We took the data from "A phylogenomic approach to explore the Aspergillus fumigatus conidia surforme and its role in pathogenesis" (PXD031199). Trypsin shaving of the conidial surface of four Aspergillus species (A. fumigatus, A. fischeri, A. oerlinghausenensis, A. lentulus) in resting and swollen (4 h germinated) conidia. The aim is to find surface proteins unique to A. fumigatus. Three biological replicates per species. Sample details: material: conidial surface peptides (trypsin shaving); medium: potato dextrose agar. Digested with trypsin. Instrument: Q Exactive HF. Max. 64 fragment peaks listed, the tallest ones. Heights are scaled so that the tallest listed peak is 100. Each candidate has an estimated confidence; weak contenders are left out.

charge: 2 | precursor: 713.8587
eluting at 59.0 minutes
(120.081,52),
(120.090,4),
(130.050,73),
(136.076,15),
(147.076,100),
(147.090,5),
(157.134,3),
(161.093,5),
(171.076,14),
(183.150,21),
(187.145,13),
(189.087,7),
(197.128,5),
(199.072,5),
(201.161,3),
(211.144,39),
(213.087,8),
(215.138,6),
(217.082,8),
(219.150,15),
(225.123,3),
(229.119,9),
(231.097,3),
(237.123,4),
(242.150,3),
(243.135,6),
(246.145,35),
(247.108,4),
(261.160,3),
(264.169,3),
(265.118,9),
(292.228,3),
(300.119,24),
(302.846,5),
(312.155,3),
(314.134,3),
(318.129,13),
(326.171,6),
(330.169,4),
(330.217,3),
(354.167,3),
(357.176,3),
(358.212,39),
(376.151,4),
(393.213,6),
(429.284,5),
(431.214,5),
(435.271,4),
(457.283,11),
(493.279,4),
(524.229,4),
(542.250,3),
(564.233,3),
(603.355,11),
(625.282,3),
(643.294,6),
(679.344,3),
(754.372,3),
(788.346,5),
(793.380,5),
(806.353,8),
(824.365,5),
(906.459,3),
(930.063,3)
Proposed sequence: TSEIETYPLFVQ
Match confidence: 0.99
Modifications: none
Theoretical neutral mass: 1425.7028 Da
Bonds covered: 7 of 11
Protein match: chitinase (AFUA_3G07160, A4D9F7)
Location: 144-155
Termini: one end was not made by the enzyme
Order not shown by the fragments: T1-S2, E5-Y7, P8-L9
Peaks accounted for: y1 at 147.076 | y1-NH3 at 130.050 | immonium F at 120.081 | internal PL at 211.144 | internal PLF at 358.212 | y2 at 246.145 | b3-H2O at 300.119 | internal PL-CO at 183.150 | immonium Y at 136.076 | b2-H2O at 171.076 | b3 at 318.129 | y5 at 603.355 | internal PLFV at 457.283 | internal TY at 265.118 | y2-NH3 at 229.119 | b7-H2O at 806.353 | internal SE at 217.082 | internal ET-H2O at 213.087 | b2 at 189.087 | internal EI at 243.135 | b6-H2O at 643.294 | y3 at 393.213 | internal EI-CO at 215.138 | internal SE-H2O at 199.072 | b4 at 431.214 | b7 at 824.365 | a2 at 161.093 | internal TY-H2O at 247.108 | internal SEI at 330.169 | internal TY-CO at 237.123 | internal SEI-H2O at 312.155 | b5-H2O at 542.250 | internal LF at 261.160 | internal ET at 231.097 | internal EI-H2O at 225.123